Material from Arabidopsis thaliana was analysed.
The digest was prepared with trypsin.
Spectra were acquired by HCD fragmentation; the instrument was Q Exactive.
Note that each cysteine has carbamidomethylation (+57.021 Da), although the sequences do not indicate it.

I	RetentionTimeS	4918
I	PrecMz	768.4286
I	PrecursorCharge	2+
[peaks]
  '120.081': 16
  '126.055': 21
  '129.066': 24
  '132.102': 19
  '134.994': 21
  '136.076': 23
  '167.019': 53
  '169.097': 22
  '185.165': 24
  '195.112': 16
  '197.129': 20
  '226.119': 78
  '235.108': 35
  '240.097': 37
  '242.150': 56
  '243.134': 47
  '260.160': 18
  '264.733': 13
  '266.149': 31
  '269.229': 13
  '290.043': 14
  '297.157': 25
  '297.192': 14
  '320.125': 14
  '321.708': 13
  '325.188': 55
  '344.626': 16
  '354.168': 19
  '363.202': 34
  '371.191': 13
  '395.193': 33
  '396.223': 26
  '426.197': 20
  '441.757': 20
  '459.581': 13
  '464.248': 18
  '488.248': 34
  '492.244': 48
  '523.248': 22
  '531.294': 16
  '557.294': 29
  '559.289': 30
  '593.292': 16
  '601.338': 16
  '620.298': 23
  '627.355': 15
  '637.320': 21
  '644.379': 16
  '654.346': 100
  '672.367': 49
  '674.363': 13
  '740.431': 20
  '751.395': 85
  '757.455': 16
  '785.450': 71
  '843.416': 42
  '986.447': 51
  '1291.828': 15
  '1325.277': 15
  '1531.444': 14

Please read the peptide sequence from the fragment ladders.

Precursor: m/z 768.4286; charge: 2+; neutral mass: 1534.843 Da.

The y ions, taken from the C-terminus, build up from water plus a proton (19.018):
y1 132.102: +113.084 = L/I
y2 260.160: +128.058 = Q
y(n) 557.294: +297.134 = residues left unassigned
y(n) 654.346: +97.052 = P
y(n) 751.395: +97.049 = P
Step from the last y ion to MH+: 784.45 = residues left unassigned

Start at 1.007 (a proton) and follow the b series from the N-terminus:
b2 169.097: +168.090 = a gap (could be A + P, in either order)
b3 297.157: +128.060 = Q
b4 396.223: +99.066 = V
b5 559.289: +163.066 = Y
b6 672.367: +113.078 = L/I
b7 785.450: +113.083 = L/I

The steps fix (168.090 Da)QVYLLPP(297.134 Da)QL, where a mass stands for residues that they leave open. Leu and Ile weigh the same, so both are written L.

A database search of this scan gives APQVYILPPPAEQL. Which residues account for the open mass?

- AP: calculated 168.090, observed 168.090
- PAE: calculated 297.132, observed 297.134
Whole peptide: calculated 1534.840 Da, measured 1534.843.

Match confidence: 0.99
Identified fragments:
132.102  y(1)
136.076  Y immonium
169.097  b(2)
242.150  y(2)-H2O
243.134  y(2)-NH3
260.160  y(2)
266.149  int. PPA
297.157  b(3)
325.188  int. PQV
363.202  int. PPPA
371.191  y(3)-H2O
395.193  int. PPAE
396.223  b(4)
426.197  int. PAEQ
488.248  int. PQVY
492.244  int. PPPAE
523.248  int. PPAEQ
531.294  a(5)
557.294  y(5)
559.289  b(5)
620.298  int. PPPAEQ
637.320  y(6)-NH3
644.379  a(6)
654.346  y(6)
672.367  b(6)
751.395  y(7)
757.455  a(7)
785.450  b(7)